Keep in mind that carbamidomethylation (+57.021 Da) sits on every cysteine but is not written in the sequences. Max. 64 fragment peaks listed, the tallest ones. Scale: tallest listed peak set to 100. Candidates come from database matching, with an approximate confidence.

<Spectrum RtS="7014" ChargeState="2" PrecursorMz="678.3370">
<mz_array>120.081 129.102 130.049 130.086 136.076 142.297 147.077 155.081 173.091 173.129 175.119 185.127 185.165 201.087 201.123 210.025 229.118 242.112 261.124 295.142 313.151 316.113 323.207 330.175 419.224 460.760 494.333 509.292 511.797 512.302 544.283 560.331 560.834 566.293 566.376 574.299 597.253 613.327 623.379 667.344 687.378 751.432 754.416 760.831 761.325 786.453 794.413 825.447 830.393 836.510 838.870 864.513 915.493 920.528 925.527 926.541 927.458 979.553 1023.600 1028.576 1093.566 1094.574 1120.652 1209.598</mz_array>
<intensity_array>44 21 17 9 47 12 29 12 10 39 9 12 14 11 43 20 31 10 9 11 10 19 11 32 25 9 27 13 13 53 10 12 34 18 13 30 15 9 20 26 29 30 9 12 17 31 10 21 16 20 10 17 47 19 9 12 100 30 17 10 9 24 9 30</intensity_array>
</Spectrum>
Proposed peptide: R(+10)TLLEQLDDDQ (confident, 99%)
Modified residues: a heavy SILAC label on R1 | Error: -0.7 ppm | Bonds covered: 7 of 10 | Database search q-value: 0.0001 | Organism: Homo sapiens | Neutral mass: 1354.659 Da
Peak assignments:
- b(8), 979.553
- b(10), 1209.598
- b(6), 751.432
- y(1), 147.077
- b(4), 494.333
- b(9), 1094.574
- b(5), 623.379
- y(1)-NH3, 130.049
- b(7), 864.513

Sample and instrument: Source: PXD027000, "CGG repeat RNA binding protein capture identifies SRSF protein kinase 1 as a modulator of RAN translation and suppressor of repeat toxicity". This one is from Homo sapiens. The sample: strain: HEK293T; material: cells; extract: FLAG pull-down of PP7-tagged RNA. The proteins had been digested by trypsin. Instrument used: Orbitrap Fusion. Fragmentation used: HCD.